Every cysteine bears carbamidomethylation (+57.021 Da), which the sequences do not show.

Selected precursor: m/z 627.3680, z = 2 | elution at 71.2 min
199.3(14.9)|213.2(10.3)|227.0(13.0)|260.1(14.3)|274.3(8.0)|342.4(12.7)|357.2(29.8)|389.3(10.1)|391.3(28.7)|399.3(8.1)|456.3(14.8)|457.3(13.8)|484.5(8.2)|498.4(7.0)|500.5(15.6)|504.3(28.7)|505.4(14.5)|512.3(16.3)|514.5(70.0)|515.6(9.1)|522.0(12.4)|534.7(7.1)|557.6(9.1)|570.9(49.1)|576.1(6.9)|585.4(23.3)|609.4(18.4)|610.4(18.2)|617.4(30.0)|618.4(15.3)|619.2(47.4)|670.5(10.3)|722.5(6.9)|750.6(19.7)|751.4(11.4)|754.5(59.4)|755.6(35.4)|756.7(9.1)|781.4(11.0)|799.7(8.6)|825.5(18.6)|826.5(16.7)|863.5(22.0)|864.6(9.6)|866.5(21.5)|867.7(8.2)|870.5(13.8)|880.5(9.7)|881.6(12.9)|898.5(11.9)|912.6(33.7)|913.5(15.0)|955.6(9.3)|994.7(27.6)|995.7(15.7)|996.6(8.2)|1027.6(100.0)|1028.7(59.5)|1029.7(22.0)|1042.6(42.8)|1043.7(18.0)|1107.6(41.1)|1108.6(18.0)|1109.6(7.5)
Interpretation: LLDSAHIIMLK (prob. 0.99)
Elemental formula: C57H100N14O15S
Precursor mass error: +0.1 ppm
Matched intensity: 55%
From protein: Branched-chain-amino-acid aminotransferase (ilvE, Q1D827)
Precursor neutral mass: 1252.721 Da
Order not shown by the fragments: none
Fragment ions:
260.1: y2
391.3: y3
504.3: y4
514.5: y9^2
570.9: y10^2
609.4: a6
617.4: y5
722.5: a7
750.6: b7
754.5: y6
755.6: y6 isotope
825.5: y7
863.5: b8
864.6: b8 isotope
912.6: y8
913.5: y8 isotope
994.7: b9
995.7: b9 isotope
1027.6: y9
1028.7: y9 isotope
1107.6: b10
1108.6: b10 isotope

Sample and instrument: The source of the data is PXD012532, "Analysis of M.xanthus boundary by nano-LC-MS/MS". The material is from Myxococcus xanthus DK 1622. Sample conditions: strain: DK1622; material: colony cells from interaction zone; medium: CTT agar (1.5%); pairing: wild type with wild type (non-boundary); genotype: wild type. Proteolysis: trypsin. Which instrument and fragmentation? LTQ Orbitrap Velos and CID. Fragment tolerance: 0.5 m/z.